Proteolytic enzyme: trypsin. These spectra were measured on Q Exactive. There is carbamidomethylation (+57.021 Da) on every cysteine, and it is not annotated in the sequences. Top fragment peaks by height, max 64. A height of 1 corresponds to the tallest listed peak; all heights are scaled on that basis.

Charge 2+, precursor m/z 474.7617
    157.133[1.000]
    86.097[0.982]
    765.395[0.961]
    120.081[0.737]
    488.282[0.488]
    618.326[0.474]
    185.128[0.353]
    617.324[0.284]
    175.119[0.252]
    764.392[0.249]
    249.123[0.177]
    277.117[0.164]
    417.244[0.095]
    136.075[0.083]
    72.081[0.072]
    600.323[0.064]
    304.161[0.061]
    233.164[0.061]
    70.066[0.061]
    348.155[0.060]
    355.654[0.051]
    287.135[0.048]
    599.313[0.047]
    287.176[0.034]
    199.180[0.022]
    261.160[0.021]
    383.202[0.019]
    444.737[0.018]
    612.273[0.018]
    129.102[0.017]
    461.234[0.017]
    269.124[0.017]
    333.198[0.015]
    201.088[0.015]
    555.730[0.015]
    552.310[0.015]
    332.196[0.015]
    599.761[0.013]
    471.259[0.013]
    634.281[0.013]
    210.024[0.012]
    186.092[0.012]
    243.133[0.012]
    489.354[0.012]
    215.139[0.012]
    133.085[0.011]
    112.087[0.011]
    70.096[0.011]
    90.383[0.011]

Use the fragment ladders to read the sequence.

The precursor ion at m/z 474.7617 carries charge 2+, so its neutral mass is 947.509 Da.

Stepping through the y ions from the C-terminus, beginning from water plus a proton (19.018):
y1 175.119: +156.101 = R
y2 304.161: +129.042 = E
y3 417.244: +113.083 = L/I
y4 488.282: +71.038 = A
y5 617.324: +129.042 = E
y6 764.392: +147.068 = F
From the last y ion to the intact peptide (MH+): 184.12 = a gap, perhaps A + L/I

b series, N-terminal end first, starting from the mass of a proton (1.007):
b2 185.128: +184.121 = a gap, perhaps A + L/I
b3 332.196: +147.068 = F
b4 461.234: +129.038 = E

So far the sequence reads <184.121>FEALER, with masses in place of the unread parts. Read L as L or I.

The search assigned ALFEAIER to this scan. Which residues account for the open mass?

- AL: calculated 184.121, observed 184.121
The peptide's calculated mass is 947.508 Da.

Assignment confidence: confident, 99%
Assigned peaks: 175.119 y1, 304.161 y2, 417.244 y3, 488.282 y4, 617.324 y5, 764.392 y6, 185.128 b2, 332.196 b3, 461.234 b4, 287.135 y2-17, 471.259 y4-17, 599.313 y5-18, 157.133 a2, 201.088 int(EA), 215.139 int(IE-28), 233.164 int(LF-28), 243.133 int(IE), 249.123 int(FE-28), 261.160 int(LF), 277.117 int(FE), 348.155 int(FEA), 86.097 Imm-L/I, 112.087 Imm-R-17, 120.081 Imm-F